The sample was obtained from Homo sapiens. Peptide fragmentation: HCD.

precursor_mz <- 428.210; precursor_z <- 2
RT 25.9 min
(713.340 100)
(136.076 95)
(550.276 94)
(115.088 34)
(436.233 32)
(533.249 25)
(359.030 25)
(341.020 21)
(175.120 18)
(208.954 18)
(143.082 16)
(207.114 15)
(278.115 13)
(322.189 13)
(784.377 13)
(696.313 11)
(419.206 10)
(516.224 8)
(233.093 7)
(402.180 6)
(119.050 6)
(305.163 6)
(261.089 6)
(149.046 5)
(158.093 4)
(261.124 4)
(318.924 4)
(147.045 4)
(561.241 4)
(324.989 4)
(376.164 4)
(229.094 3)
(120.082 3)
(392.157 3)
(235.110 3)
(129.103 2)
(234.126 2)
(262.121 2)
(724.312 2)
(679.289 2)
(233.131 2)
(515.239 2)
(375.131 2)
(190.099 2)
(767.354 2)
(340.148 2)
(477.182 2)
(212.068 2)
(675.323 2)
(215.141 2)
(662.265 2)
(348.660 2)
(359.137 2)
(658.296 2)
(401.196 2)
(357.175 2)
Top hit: AAYNNFR
How sure: firm
Modified residues: none
Molecular formula: C38H54N12O11
Theoretical neutral mass: 854.4035 Da
Intensity explained: 80%
Protein: Angiopoietin-2 (ANGPT2, O15123)
Location: 17-23
Protein's organism: Homo sapiens
Neutral mass: 854.405 Da
Residues whose order the peaks leave open: none
Peak identities: 115.088 (a2) | 120.082 (imm. F) | 136.076 (imm. Y) | 143.082 (b2) | 158.093 (y1-NH3) | 175.120 (y1) | 207.114 (internal AY-CO) | 229.094 (internal NN) | 234.126 (internal NF-CO) | 235.110 (internal AY) | 262.121 (internal NF) | 278.115 (internal YN) | 305.163 (y2-NH3) | 322.189 (y2) | 348.660 (y5-NH3 2+) | 357.175 (y5 2+) | 376.164 (internal NNF) | 392.157 (internal YNN) | 402.180 (b4-H2O) | 419.206 (precursor-H2O 2+) | 436.233 (y3) | 516.224 (b5-H2O) | 533.249 (y4-NH3) | 550.276 (y4) | 696.313 (y5-NH3) | 713.340 (y5) | 767.354 (y6-NH3) | 784.377 (y6)